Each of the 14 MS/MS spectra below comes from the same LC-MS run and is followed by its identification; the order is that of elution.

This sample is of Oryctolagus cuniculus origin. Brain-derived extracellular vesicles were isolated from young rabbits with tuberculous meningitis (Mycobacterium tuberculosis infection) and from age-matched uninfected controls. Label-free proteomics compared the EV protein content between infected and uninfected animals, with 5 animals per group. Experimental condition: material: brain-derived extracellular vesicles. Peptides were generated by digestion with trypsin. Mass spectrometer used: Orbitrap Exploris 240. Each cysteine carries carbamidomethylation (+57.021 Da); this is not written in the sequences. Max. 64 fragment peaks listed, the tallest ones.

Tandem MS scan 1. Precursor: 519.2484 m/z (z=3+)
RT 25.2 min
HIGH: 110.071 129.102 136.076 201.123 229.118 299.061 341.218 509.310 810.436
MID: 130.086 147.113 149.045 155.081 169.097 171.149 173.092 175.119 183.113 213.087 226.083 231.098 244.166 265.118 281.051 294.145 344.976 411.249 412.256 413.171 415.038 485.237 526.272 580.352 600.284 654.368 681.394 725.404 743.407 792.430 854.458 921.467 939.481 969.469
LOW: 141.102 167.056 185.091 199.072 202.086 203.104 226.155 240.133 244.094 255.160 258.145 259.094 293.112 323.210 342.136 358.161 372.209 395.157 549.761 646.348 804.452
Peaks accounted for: 175.119 -> y1, 411.249 -> y3, 526.272 -> y4, 654.368 -> y5, 725.404 -> y6, 854.458 -> y7, 969.469 -> y8, 485.237 -> y8(2+), 549.761 -> y9(2+), 600.284 -> y10(2+), 244.094 -> b2, 226.083 -> b2-18, 110.071 -> immonium H
Interpretation: ENITEDEAKDVHR (prob. 90%)
From protein: BRO1 domain-containing protein BROX (BROX, G1TBI4); Protein's organism: Oryctolagus cuniculus
Looks chimeric with: VEETAPAPPK/2 at m/z 519.78, with 147.113 -> y1, 229.118 -> b2, 244.166 -> y2, 341.218 -> y3, 358.161 -> b3, 412.256 -> y4, 509.310 -> y5, 681.394 -> y7, 810.436 -> y8, 939.481 -> y9

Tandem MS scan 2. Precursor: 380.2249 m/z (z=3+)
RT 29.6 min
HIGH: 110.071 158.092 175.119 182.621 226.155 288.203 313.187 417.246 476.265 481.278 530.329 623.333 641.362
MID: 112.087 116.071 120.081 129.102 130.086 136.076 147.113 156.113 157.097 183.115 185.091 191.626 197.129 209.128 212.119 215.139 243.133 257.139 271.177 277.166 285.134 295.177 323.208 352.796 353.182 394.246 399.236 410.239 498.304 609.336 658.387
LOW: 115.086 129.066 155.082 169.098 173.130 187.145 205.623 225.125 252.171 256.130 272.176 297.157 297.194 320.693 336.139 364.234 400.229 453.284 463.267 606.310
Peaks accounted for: 175.119 -> y1, 288.203 -> y2, 417.246 -> y3, 209.128 -> y3(2+), 530.329 -> y4, 658.387 -> y5, 226.155 -> b2, 313.187 -> b3, 157.097 -> b3(2+), 410.239 -> b4, 205.623 -> b4(2+), 481.278 -> b5, 609.336 -> b6, 158.092 -> y1-17, 271.177 -> y2-17, 399.236 -> y3-18, 641.362 -> y5-17, 320.693 -> y5-18(2+), 295.177 -> b3-18, 463.267 -> b5-18, 453.284 -> a5, 169.098 -> internal PA, 185.091 -> internal PS, 215.139 -> internal LE-28, 225.125 -> internal LE-18, 243.133 -> internal LE, 256.130 -> internal SPA, 297.157 -> internal PAQ, 353.182 -> internal PSPA, 112.087 -> immonium R-17
Interpretation: KPSPAQLELR (prob. 99%)
From protein: Pyridoxal kinase (PDXK, G1U2B5); Protein's organism: Oryctolagus cuniculus

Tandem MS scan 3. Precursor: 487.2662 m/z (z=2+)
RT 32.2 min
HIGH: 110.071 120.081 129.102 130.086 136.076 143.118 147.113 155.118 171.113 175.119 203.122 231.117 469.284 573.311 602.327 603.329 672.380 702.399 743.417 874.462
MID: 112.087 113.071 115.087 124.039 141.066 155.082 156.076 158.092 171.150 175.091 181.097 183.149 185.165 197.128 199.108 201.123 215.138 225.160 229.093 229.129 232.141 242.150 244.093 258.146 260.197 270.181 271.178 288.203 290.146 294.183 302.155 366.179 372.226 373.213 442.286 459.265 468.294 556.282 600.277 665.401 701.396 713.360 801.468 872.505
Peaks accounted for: 175.119 -> y1, 232.141 -> y2, 459.265 -> y4, 573.311 -> y5, 672.380 -> y6, 743.417 -> y7, 874.462 -> y8, 231.117 -> b2, 302.155 -> b3, 158.092 -> y1-17, 556.282 -> y5-17, 203.122 -> a2, 112.087 -> immonium R-17
Interpretation: VMAVNNIGR (prob. 99%)
From protein: Neuronal cell adhesion molecule (NRCAM, A0A5F9DCZ1); Protein's organism: Oryctolagus cuniculus

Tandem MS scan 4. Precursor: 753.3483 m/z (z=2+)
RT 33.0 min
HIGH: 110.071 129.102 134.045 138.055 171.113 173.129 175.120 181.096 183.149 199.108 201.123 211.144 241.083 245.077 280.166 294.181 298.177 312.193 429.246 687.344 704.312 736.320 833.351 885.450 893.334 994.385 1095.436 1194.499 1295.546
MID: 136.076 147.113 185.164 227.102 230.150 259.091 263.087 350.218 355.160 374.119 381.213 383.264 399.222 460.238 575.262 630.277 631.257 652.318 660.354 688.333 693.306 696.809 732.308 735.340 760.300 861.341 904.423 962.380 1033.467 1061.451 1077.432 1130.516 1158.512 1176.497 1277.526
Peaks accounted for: 134.045 -> y1, 263.087 -> y2, 893.334 -> y7, 994.385 -> y8, 1095.436 -> y9, 1194.499 -> y10, 1295.546 -> y11, 696.809 -> y12(2+), 211.144 -> b2, 312.193 -> b3, 245.077 -> y2-18, 374.119 -> y3-18, 1077.432 -> y9-18, 1176.497 -> y10-18, 1277.526 -> y11-18, 294.181 -> b3-18, 183.149 -> a2, 280.166 -> internal PTV-18, 298.177 -> internal PTV, 399.222 -> internal PTVT, 460.238 -> internal TTKE
Interpretation: LPTVTTKEDEEED (prob. 99%)
From protein: A-type potassium channel modulatory protein DPP6 (DPP6, A0A5F9CGD4); Protein's organism: Oryctolagus cuniculus

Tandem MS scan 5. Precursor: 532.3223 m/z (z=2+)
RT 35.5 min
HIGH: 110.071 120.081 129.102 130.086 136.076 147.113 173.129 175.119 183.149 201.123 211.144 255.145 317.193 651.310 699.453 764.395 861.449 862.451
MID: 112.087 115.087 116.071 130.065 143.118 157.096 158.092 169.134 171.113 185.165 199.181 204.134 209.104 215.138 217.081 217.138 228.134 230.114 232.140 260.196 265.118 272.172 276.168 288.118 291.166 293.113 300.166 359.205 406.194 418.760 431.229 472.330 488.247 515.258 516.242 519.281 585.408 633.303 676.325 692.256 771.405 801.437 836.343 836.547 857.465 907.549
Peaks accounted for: 175.119 -> y1, 472.330 -> y4, 585.408 -> y5, 699.453 -> y6, 418.760 -> y7(2+), 907.549 -> y8, 157.096 -> b2, 228.134 -> b3, 158.092 -> y1-17, 129.102 -> a2, 110.071 -> immonium H, 112.087 -> immonium R-17
Interpretation: GVAHNIALLR (prob. 99%)
From protein: Propionyl-CoA carboxylase subunit alpha (PCCA, A0A5F9DGI6); Protein's organism: Oryctolagus cuniculus
Looks chimeric with: TVPLYESPR/2 at m/z 531.28, with 201.123 -> b2, 272.172 -> y2, 359.205 -> y3, 488.247 -> y4, 651.310 -> y5, 764.395 -> y6, 861.449 -> y7

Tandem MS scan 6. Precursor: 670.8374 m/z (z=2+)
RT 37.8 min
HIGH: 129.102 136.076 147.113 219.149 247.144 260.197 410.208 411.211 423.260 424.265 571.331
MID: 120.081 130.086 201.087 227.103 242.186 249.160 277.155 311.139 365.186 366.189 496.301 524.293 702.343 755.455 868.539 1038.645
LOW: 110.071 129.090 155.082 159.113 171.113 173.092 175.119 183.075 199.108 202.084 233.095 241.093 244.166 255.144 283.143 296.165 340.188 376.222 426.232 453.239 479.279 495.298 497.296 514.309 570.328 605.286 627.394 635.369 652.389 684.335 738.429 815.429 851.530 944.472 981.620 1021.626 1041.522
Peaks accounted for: 147.113 -> y1, 605.286 -> y6, 702.343 -> y7, 815.429 -> y8, 944.472 -> y9, 1041.522 -> y10, 201.087 -> b2, 129.102 -> y1-18, 130.086 -> y1-17, 684.335 -> y7-18, 183.075 -> b2-18, 173.092 -> a2
Interpretation: EAVPEIPGEQGSK (prob. 90%)
From protein: Microtubule associated protein 1A (MAP1A, G1SNP7); Protein's organism: Oryctolagus cuniculus

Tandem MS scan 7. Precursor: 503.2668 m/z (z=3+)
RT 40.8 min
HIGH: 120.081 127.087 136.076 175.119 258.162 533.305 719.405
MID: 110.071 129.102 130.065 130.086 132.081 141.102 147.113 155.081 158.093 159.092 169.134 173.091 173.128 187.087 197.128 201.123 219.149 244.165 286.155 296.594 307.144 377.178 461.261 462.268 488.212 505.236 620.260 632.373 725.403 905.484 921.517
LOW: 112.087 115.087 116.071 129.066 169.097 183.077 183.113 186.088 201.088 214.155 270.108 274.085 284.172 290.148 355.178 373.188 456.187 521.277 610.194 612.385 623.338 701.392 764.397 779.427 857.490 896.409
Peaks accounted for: 147.113 -> y1, 284.172 -> y2, 921.517 -> y8, 461.261 -> y8(2+), 129.102 -> y1-18, 130.086 -> y1-17, 286.155 -> b3-18, 219.149 -> a2, 110.071 -> immonium H, 120.081 -> immonium F
Interpretation: FVGDPAPVVNDIHK (prob. 90%)
From protein: Dystroglycan 1 (DAG1, Q28685); Protein's organism: Oryctolagus cuniculus
Looks chimeric with: VWSVASTVR/2 at m/z 502.78, with 175.119 -> y1, 373.188 -> b3, 462.268 -> y4, 533.305 -> y5, 632.373 -> y6, 719.405 -> y7, 905.484 -> y8

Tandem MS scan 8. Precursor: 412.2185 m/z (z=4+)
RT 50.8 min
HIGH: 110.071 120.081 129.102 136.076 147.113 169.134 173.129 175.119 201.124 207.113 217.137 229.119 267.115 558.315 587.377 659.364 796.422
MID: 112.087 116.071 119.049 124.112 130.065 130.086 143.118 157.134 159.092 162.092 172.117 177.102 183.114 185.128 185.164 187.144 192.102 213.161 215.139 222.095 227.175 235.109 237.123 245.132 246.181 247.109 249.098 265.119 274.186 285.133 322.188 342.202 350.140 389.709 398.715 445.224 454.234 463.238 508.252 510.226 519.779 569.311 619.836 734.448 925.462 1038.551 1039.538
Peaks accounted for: 175.119 -> y1, 274.186 -> y2, 558.315 -> y4, 659.364 -> y5, 796.422 -> y6, 398.715 -> y6(2+), 925.462 -> y7, 463.238 -> y7(2+), 1038.551 -> y8, 519.779 -> y8(2+), 569.311 -> y9(2+), 619.836 -> y10(2+), 245.132 -> b2, 389.709 -> y6-18(2+), 454.234 -> y7-18(2+), 217.137 -> a2, 173.129 -> internal TV-28, 183.114 -> internal TV-18, 185.164 -> internal VL-28, 201.124 -> internal TV, 213.161 -> internal VL, 237.123 -> internal YT-28, 247.109 -> internal YT-18, 265.119 -> internal YT, 285.133 -> internal FH, 342.202 -> internal VLE, 110.071 -> immonium H, 112.087 -> immonium R-17, 120.081 -> immonium F, 136.076 -> immonium Y
Interpretation: IMYTVLEHTFHVR (prob. 99%)
From protein: Glycine--tRNA ligase (GARS1, A0A5F9D0Y1); Protein's organism: Oryctolagus cuniculus

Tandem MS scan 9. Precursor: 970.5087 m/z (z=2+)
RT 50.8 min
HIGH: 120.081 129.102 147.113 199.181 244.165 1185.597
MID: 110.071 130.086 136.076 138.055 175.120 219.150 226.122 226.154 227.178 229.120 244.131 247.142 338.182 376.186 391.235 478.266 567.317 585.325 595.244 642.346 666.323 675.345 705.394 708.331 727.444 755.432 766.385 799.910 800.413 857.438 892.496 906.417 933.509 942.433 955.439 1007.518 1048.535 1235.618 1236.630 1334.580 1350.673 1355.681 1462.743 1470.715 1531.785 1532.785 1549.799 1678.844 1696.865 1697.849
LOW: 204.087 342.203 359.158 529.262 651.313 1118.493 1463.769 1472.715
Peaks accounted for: 147.113 -> y1, 244.165 -> y2, 391.235 -> y3, 478.266 -> y4, 705.394 -> y6, 933.509 -> y8, 1048.535 -> y9, 1185.597 -> y10, 1355.681 -> y12, 1470.715 -> y13, 799.910 -> y14(2+), 857.438 -> y15(2+), 227.178 -> b2, 342.203 -> b3, 585.325 -> b5, 642.346 -> b6, 755.432 -> b7, 892.496 -> b8, 1007.518 -> b9, 1235.618 -> b11, 675.345 -> b12(2+), 1462.743 -> b13, 1549.799 -> b14, 1696.865 -> b15, 129.102 -> y1-18, 130.086 -> y1-17, 226.154 -> y2-18, 567.317 -> b5-18, 666.323 -> b12-18(2+), 1531.785 -> b14-18, 1532.785 -> b14-17, 766.385 -> b14-18(2+), 1678.844 -> b15-18, 199.181 -> a2, 229.120 -> internal ID, 244.131 -> internal DK, 359.158 -> internal DKD, 110.071 -> immonium H, 120.081 -> immonium F, 800.413 -> y14(2+)+i, 1236.630 -> b11+i
Interpretation: IIDKDGIHDLDNISFPK (prob. 99%)
From protein: Proteasome subunit beta (PSMB2, G1T4X8); Protein's organism: Oryctolagus cuniculus

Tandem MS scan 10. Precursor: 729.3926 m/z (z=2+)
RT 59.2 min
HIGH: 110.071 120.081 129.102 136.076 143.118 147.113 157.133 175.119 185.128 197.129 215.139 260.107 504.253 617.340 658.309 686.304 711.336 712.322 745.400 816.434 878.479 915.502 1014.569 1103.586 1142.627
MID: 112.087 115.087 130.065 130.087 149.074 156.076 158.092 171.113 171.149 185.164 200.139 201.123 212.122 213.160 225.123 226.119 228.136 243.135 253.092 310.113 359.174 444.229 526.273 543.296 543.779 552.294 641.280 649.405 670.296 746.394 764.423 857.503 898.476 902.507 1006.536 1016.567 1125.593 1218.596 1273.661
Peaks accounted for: 175.119 -> y1, 504.253 -> y4, 617.340 -> y5, 745.400 -> y6, 816.434 -> y7, 915.502 -> y8, 1014.569 -> y9, 1142.627 -> y10, 1273.661 -> y11, 185.128 -> b2, 444.229 -> b4, 543.296 -> b5, 158.092 -> y1-17, 898.476 -> y8-17, 1125.593 -> y10-17, 526.273 -> b5-17, 157.133 -> a2, 359.174 -> internal MQV, 112.087 -> immonium R-17
Interpretation: ALMQVVAQLSQNR (prob. 90%)
From protein: NIF3-like protein 1 (NIF3L1, G1SZS0); Protein's organism: Oryctolagus cuniculus

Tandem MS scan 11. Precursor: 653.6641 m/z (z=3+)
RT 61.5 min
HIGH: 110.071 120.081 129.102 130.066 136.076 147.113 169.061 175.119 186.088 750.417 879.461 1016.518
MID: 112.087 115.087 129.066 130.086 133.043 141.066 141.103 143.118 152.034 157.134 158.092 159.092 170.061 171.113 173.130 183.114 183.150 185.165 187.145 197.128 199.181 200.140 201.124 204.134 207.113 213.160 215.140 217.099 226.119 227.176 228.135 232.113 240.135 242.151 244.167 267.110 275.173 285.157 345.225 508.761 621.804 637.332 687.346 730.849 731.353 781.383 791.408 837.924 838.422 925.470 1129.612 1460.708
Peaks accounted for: 175.119 -> y1, 345.225 -> y3, 637.332 -> y5, 750.417 -> y6, 879.461 -> y7, 1016.518 -> y8, 508.761 -> y8(2+), 1129.612 -> y9, 687.346 -> y11(2+), 1460.708 -> y12, 730.849 -> y12(2+), 781.383 -> y13(2+), 837.924 -> y14(2+), 186.088 -> b2, 285.157 -> b3, 169.061 -> b2-17, 925.470 -> b9-18, 158.092 -> a2, 143.118 -> internal GL-28, 171.113 -> internal GL, 185.165 -> internal VL-28, 187.145 -> internal LT-28, 197.128 -> internal LT-18, 200.140 -> internal QV-28, 213.160 -> internal VL, 215.140 -> internal LT, 228.135 -> internal QV, 267.110 -> internal HE, 110.071 -> immonium H, 112.087 -> immonium R-17, 136.076 -> immonium Y, 731.353 -> y12(2+)+i, 838.422 -> y14(2+)+i
Interpretation: GQVLTSDELHELYEGLR (prob. 99%)
From protein: Pyridoxal kinase (PDXK, G1U2B5); Protein's organism: Oryctolagus cuniculus

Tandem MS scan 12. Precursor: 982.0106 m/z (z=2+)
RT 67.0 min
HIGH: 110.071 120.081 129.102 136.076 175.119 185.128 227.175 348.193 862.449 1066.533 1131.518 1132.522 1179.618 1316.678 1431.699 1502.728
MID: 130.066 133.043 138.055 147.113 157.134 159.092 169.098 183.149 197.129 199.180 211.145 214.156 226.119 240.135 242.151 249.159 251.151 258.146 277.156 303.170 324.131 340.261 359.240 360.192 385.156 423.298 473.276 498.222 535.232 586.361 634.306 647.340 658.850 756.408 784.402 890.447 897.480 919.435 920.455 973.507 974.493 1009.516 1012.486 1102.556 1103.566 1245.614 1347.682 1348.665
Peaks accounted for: 175.119 -> y1, 359.240 -> y3, 862.449 -> y7, 1009.516 -> y8, 1066.533 -> y9, 1179.618 -> y10, 1316.678 -> y11, 1431.699 -> y12, 1502.728 -> y13, 185.128 -> b2, 348.193 -> b3, 647.340 -> b6, 784.402 -> b7, 897.480 -> b8, 157.134 -> a2, 756.408 -> a7, 249.159 -> internal YI-28, 251.151 -> internal HL, 277.156 -> internal YI, 324.131 -> internal ADH, 110.071 -> immonium H, 120.081 -> immonium F, 136.076 -> immonium Y, 159.092 -> immonium W
Interpretation: LAYIADHLGFSWTELAR (prob. 99%)
From protein: Ankyrin 2 (ANK2, A0A5F9CNS6); Protein's organism: Oryctolagus cuniculus
Looks chimeric with: LLIYTILPDGEVVGDSEK/2 at m/z 981.03, with 147.113 -> y1, 227.175 -> b2, 340.261 -> b3, 535.232 -> y5, 634.306 -> y6, 919.435 -> y9, 1131.518 -> y11

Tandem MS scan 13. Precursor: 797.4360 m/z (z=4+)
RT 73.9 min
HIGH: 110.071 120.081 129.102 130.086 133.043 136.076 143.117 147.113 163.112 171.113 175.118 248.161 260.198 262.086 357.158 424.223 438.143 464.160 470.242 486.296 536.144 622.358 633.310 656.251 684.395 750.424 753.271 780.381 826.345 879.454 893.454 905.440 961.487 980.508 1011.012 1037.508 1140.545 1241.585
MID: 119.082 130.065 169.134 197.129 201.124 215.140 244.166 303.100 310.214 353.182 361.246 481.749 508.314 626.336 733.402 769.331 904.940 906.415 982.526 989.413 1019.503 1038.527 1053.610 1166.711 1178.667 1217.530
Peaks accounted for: 147.113 -> y1, 260.198 -> y2, 486.296 -> y4, 684.395 -> y6, 1166.711 -> y10, 656.251 -> b6, 769.331 -> b7, 826.345 -> b8, 989.413 -> b9, 1217.530 -> b11, 904.940 -> b16(2+), 961.487 -> b17(2+), 1011.012 -> b18(2+), 129.102 -> y1-18, 130.086 -> y1-17, 110.071 -> immonium H, 133.043 -> immonium C(cam), 136.076 -> immonium Y, 905.440 -> b16(2+)+i
Interpretation: HGTECALGYLDLLEHVLVILQKPTPELK (prob. 90%)
From protein: Talin 2 (TLN2, G1T4P7); Protein's organism: Oryctolagus cuniculus
Looks chimeric with: CPVLYFLSGLTCTEQNFITK/3 at m/z 797.73, with 248.161 -> y2, 357.158 -> b3, 361.246 -> y3, 470.242 -> b4, 508.314 -> y4, 622.358 -> y5, 633.310 -> b5, 780.381 -> b6, 879.454 -> y7, 980.508 -> y8, 1037.508 -> b9, 1140.545 -> y9, 1241.585 -> y10

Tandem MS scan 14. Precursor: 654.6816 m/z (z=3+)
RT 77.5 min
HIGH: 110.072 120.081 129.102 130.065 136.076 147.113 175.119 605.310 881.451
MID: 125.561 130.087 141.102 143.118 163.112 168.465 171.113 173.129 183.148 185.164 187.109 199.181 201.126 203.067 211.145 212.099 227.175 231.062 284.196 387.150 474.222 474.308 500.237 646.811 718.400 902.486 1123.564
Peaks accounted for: 175.119 -> y1, 605.310 -> y5, 718.400 -> y6, 881.451 -> y7, 1123.564 -> y9, 231.062 -> b2, 387.150 -> b4, 500.237 -> b5, 203.067 -> a2, 284.196 -> internal GII, 136.076 -> immonium Y
Interpretation: DDVGIILINQYIAEMVR (prob. 99%)
From protein: V-type proton ATPase subunit F (ATP6V1F, G1T6S6); Protein's organism: Oryctolagus cuniculus